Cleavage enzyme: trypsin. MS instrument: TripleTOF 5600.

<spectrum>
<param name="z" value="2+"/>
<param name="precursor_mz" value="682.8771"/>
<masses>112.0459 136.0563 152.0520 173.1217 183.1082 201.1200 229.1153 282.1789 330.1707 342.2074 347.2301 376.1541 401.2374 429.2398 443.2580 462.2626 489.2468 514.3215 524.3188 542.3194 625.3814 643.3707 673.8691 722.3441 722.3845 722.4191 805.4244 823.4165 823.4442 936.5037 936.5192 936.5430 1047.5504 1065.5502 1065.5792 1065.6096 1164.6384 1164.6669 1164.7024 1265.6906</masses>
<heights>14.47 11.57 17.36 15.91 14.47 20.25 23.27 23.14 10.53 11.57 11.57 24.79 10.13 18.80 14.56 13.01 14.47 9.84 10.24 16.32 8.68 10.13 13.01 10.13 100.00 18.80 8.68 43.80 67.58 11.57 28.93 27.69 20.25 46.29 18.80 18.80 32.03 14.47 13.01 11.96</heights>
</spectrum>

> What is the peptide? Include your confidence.
VTVELTPYDLSK [0.99]

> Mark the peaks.
347.2301 = y3, 462.2626 = y4, 722.3845 = y6, 823.4165 = y7, 936.5037 = y8, 1065.5502 = y9, 201.1200 = b2, 429.2398 = b4, 542.3194 = b5, 643.3707 = b6, 805.4244 = y7-H2O, 1047.5504 = y9-H2O, 282.1789 = b3-H2O, 722.4191 = b7-H2O, 514.3215 = a5, 673.8691 = precursor-H2O++, 376.1541 = internal-PYD

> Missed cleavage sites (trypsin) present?
None were missed.

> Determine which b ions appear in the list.
b2, b4, b5 and b6.